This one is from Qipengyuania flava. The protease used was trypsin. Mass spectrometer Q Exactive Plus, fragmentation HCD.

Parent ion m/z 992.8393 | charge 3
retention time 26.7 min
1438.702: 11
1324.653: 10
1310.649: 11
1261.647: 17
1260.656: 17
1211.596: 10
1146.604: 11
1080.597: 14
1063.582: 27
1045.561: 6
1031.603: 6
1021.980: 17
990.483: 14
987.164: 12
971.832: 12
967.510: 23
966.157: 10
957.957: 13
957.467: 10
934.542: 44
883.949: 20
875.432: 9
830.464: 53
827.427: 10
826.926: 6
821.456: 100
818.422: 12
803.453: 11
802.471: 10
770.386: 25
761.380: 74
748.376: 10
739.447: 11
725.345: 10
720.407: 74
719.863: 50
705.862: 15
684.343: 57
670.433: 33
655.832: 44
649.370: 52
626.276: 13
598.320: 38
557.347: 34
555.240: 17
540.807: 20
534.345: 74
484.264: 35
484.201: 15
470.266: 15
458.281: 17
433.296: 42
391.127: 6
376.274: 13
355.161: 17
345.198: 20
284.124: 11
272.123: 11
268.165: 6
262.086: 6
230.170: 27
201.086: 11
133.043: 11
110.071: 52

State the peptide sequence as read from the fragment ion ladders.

Precursor m/z 992.8393, charge 3+, neutral mass 2975.496 Da.

y ladder as read from the C-terminus, with water plus a proton (19.018) as the base:
y1 376.274: +357.256 = K(+229.16)
y2 433.296: +57.022 = G
y3 534.345: +101.049 = T
y4 649.370: +115.025 = D
y5 720.407: +71.037 = A
y6 821.456: +101.049 = T
y7 934.542: +113.086 = L/I
y8 1063.582: +129.040 = E
y10 1324.653: +261.071 = maybe C(+57.02) + T, or M(+15.99) + N; order not shown
Step from the final y ion to the whole peptide (MH+): 1651.85 = an unresolved gap

b ions, from the N-terminus, starting at a proton (1.007):
b1 345.198: +344.191 = D with the terminal +229.16
b2 458.281: +113.083 = L/I
b3 557.347: +99.066 = V
b4 670.433: +113.086 = L/I
b5 830.464: +160.031 = C(+57.02)
b6 967.510: +137.046 = H
b7 1080.597: +113.087 = L/I
b9 1310.649: +230.052 = possibly D + D
b 1438.702: +128.053 = maybe Q, or A + G; order not shown

The complement of y 1324.653 lies 214.16 from b 1438.702: an unresolved gap

Partial sequence: [+229.1629]-DLVLC[+57.0215]HL<230.052><128.053><214.16><261.071>ELTADTGK[+229.1629]. L = Leu or Ile.

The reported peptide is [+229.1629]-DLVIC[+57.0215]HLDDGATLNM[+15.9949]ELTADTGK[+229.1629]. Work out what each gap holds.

- DD: calculated 230.054, observed 230.052
- GA: calculated 128.059, observed 128.053
- TL: calculated 214.132, observed 214.16
- NM[+15.9949]: calculated 261.078, observed 261.071
Calculated mass 2975.499 Da; observed 2975.496 Da.

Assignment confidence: 99%
Matched peaks: 376.274 [y1], 433.296 [y2], 534.345 [y3], 649.370 [y4], 720.407 [y5], 821.456 [y6], 934.542 [y7], 1063.582 [y8], 1324.653 [y10], 345.198 [b1], 458.281 [b2], 557.347 [b3], 670.433 [b4], 830.464 [b5], 967.510 [b6], 484.264 [b6 2+], 1080.597 [b7], 540.807 [b7 2+], 598.320 [b8 2+], 1310.649 [b9], 655.832 [b9 2+], 684.343 [b10 2+], 1438.702 [b11], 719.863 [b11 2+], 770.386 [b12 2+], 826.926 [b13 2+], 883.949 [b14 2+], 957.467 [b15 2+], 1021.980 [b16 2+], 803.453 [y6-H2O], 1045.561 [y8-H2O], 1260.656 [y10-CH4SO], 761.380 [b12-H2O 2+], 875.432 [b14-NH3 2+], 802.471 [a5], 987.164 [precursor-NH3 3+], 262.086 [internal NM[+15.9949]], 391.127 [internal NM[+15.9949]E], 110.071 [immonium H], 133.043 [immonium C(cam)], 230.170 [cleaved tag], 827.427 [b13 2+ iso1]